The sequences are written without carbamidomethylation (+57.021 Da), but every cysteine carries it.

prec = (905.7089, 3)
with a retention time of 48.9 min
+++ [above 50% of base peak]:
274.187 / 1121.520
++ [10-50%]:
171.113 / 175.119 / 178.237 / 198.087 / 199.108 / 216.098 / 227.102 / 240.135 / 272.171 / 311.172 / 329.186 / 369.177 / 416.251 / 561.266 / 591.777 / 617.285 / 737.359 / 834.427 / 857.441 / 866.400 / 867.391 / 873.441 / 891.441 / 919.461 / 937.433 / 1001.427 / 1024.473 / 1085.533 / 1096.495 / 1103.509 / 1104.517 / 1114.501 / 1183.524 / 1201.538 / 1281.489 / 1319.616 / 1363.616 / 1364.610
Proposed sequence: QSLGES(+79.97)PRT(+79.97)LS(+79.97)PTPSAEGYQDVR
Reliability: 60%
Also possible: QSLGES(+79.97)PRTLS(+79.97)PT(+79.97)PSAEGYQDVR - 10%
The peaks do not settle the modification site.
Neutral mass: 2714.105 Da
Annotated peaks (best match): {"175.12": "y1", "274.19": "y2", "737.36": "y6", "369.18": "y6^2", "866.40": "y7", "937.43": "y8", "1024.47": "y9", "1121.52": "y10", "561.27": "y10^2", "1319.62": "y12", "216.10": "b2", "329.19": "b3", "1103.51": "y10-18", "1201.54": "y21-98^2", "198.09": "b2-18", "311.17": "b3-18", "171.11": "internal LG", "199.11": "internal PT", "1104.52": "y10-18 iso1"}

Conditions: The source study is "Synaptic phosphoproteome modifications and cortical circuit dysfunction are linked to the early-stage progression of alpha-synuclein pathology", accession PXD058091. Sample organism: Mus musculus. Sample details: strain: C57; material: sensorimotor cortex homogenate; treatment: alpha-synuclein preformed fibrils; time: 3 months post-injection; extract: phosphopeptide enrichment (PolyMAC). The sample was digested using trypsin. Mass spectrometer: Orbitrap Fusion Lumos. Fragmentation method: HCD.